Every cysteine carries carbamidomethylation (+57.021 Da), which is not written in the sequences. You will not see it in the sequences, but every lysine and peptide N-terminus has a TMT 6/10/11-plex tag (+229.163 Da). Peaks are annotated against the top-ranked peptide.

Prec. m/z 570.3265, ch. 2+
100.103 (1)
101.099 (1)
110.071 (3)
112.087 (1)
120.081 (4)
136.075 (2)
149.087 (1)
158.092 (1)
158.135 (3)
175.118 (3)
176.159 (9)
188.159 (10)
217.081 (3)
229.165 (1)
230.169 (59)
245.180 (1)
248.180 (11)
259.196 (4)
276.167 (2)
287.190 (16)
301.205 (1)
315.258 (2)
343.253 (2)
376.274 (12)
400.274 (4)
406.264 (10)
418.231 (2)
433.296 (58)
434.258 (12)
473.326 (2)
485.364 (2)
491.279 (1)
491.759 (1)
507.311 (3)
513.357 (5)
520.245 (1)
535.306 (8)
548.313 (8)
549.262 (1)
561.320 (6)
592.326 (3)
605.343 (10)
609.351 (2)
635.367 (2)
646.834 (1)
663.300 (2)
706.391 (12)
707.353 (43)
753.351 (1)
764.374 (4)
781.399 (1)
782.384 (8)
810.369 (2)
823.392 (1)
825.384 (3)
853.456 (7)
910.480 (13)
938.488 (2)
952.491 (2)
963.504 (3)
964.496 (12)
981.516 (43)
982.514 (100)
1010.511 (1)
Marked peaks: 120.081 is immonium F | 230.169 is whole tag | 259.196 is a1+ | 287.190 is b1+ | 376.274 is y1+ | 406.264 is a2+ | 418.231 is y6-H2O++ | 433.296 is y2+ | 434.258 is b2+ | 507.311 is a3+ | 535.306 is b3+ | 561.320 is prec-H2O++ | 592.326 is b4+ | 605.343 is y4+ | 706.391 is y5+ | 707.353 is b5+ | 764.374 is b6+ | 853.456 is y6+
First choice: GFTGDGK (99%)
Formula: C45[13C]8H84N10[15N]2O15
Calculated mass: 1138.6388 Da
Intensity explained: 49%
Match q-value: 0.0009
Observed mass: 1138.638 Da

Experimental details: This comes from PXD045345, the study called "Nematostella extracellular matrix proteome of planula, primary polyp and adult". Biological source: Nematostella vectensis. Conditions of this sample: material: decellularized mesoglea (extracellular matrix). Peptides were produced with trypsin as the protease. Data were collected on Q Exactive.